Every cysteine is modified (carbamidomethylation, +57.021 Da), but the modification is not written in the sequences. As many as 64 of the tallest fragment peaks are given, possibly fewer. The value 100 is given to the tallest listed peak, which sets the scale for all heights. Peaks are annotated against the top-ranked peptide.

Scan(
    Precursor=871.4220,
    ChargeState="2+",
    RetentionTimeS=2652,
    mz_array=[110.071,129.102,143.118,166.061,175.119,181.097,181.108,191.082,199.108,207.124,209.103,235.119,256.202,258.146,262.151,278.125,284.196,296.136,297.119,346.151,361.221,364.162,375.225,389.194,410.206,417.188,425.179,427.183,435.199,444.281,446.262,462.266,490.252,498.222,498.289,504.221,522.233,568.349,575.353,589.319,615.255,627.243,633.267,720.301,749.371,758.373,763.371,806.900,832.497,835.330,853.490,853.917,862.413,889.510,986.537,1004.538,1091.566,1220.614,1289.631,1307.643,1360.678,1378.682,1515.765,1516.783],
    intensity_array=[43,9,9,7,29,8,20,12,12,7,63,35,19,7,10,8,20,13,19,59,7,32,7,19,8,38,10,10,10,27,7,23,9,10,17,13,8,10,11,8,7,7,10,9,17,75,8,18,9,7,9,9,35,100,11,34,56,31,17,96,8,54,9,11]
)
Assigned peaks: y1 (175.119), y2 (262.151), y3 (361.221), y4 (462.266), y5 (575.353), y8 (832.497), y9 (889.510), y10 (1004.538), y11 (1091.566), y12 (1220.614), y13 (1307.643), y14 (1378.682), y15^2 (758.373), y16^2 (806.900), b3 (364.162), b4 (435.199), b5 (522.233), y13-H2O (1289.631), y14-H2O (1360.678), y15-H2O^2 (749.371), b3-H2O (346.151), b4-H2O (417.188), b5-H2O (504.221), b6-H2O (633.267), b7-H2O (720.301), b8-H2O (835.330), a2 (199.108), precursor-H2O^2 (862.413), internal HA-CO (181.108), internal PH-CO (207.124), internal HA (209.103), internal PH (235.119), internal GSI (258.146), internal HAS-H2O (278.125), internal HAS (296.136), internal HASE (425.179), imm. H (110.071)
Ranking: {"EPHASESN(deam)GGSILTVSR": "99%"}
PTMs: deamidation on N8
Elemental formula: C71H116N22O29
Calculated mass: 1740.8279 Da
Matched intensity: 77%
Bonds covered: 14 of 16
Measured neutral mass: 1740.829 Da
Residues whose order the peaks leave open: G10-I12

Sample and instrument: The sample comes from Homo sapiens. Conditions of this sample: clinical group: histologically normal; time: adult; material: CD8+ T cells; extract: SDS-PAGE gel protein fractionation; method: gel fractionation, LTQ Orbitrap Elite; fraction: 09. For digestion, trypsin was used. Ion dissociation was performed by HCD.